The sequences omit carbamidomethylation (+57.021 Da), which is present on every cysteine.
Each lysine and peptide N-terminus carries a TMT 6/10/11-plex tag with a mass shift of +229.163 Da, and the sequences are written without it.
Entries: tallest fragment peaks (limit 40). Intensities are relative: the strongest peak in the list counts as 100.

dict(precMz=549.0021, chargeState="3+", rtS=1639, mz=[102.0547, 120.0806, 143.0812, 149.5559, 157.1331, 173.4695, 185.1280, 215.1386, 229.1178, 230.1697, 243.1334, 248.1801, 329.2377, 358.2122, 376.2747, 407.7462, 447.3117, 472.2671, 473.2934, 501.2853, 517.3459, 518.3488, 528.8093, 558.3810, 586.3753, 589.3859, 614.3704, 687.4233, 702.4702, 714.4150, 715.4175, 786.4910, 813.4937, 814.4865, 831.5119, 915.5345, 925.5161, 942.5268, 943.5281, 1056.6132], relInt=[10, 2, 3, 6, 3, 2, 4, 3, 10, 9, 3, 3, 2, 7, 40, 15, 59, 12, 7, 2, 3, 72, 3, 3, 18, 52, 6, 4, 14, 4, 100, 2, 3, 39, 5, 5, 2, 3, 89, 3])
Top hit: VSGLEVELAAAK
Probability correct: 99%
Chemical formula: C68[13C]8H131N15[15N]2O22 | Bond coverage: 10 of 11 | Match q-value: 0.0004 | From protein: Uncharacterized protein (CTHT_0043130, G0SAQ6) | Location: 614-625 | Measured neutral mass: 1643.984 Da | Residues whose order the peaks leave open: S2-G3
Peak annotations: imm E = 102.0547, int. AA = 143.0812, int. LA-CO = 157.1331, int. LA = 185.1280, int. LE-CO = 215.1386, int. EV = 229.1178, tag ion = 230.1697, int. LE = 243.1334, b1 = 329.2377, y1 = 376.2747, y6-NH3^2 = 407.7462, y2 = 447.3117, b3 = 473.2934, y3 = 518.3488, a4 = 558.3810, b4 = 586.3753, y4 = 589.3859, a5 = 687.4233, y5 = 702.4702, b5 = 715.4175, a6 = 786.4910, b6 = 814.4865, y6 = 831.5119, a7 = 915.5345, b7-H2O = 925.5161, b7 = 943.5281, b8 = 1056.6132

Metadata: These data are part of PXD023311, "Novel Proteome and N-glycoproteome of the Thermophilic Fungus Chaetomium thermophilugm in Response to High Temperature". Organism(s): Thermochaetoides thermophila. Experimental condition: strain: CGMCC 3.17990; material: mycelium; medium: CCM medium; time: 3 days growth; temperature: 30, 50 and 55 °C mixed in one TMT set; fraction: 2. Proteolysis: trypsin. Which instrument and fragmentation? Q Exactive Plus and HCD.